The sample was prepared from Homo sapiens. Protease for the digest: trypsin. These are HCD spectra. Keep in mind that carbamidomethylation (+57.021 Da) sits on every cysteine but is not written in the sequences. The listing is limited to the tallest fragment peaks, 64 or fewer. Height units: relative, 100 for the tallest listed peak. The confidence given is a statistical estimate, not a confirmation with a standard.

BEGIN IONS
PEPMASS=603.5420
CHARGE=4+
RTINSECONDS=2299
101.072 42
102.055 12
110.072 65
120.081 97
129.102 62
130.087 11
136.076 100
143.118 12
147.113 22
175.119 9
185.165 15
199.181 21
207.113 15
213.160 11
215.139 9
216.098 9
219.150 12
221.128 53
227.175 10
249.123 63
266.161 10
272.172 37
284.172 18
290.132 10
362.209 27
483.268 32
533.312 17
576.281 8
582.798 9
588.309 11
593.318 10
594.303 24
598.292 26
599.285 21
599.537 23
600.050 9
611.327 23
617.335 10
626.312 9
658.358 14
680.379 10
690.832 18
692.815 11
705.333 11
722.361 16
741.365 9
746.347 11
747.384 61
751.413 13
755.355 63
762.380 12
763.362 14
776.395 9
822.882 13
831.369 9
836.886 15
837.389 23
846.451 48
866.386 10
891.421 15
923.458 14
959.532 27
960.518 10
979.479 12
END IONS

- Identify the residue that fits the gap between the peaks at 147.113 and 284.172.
  For a gap of 137.059, the match is histidine (H), with residue mass 137.059.

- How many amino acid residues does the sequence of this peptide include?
  Number of residues: 20.

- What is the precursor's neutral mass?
  First m/z − 1.00728, then × 4: 2410.139 Da.

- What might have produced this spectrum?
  {"KGLSFFAFEHSEEYQQAQHK": "99%"}

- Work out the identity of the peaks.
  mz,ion
101.07,imm(Q)
102.06,imm(E)
110.07,imm(H)
120.08,imm(F)
129.10,y1-H2O
130.09,y1-NH3
136.08,imm(Y)
147.11,y1
266.16,y2-H2O
284.17,y2
483.27,y4
533.31,b5
582.80,b10++
594.30,y5-NH3
599.29,p-NH3++++
599.54,p-NH3++++ iso1
611.33,y5
626.31,b11++
680.38,b6
690.83,b12++
692.82,y11++
722.36,y6-NH3
746.35,b13-H2O++
751.41,b7
755.36,b13++
836.89,b14++
837.39,b14++ iso1
866.39,y14++

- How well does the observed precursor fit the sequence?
  The calculated m/z is 603.5408, so the error is +1.9 ppm.

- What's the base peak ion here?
  Peak at m/z 136.076, assigned imm(Y): the immonium ion of tyrosine.

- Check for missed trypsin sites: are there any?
  1 in total, after K1.

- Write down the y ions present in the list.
  y1, y2, y4, y5, y11 and y14.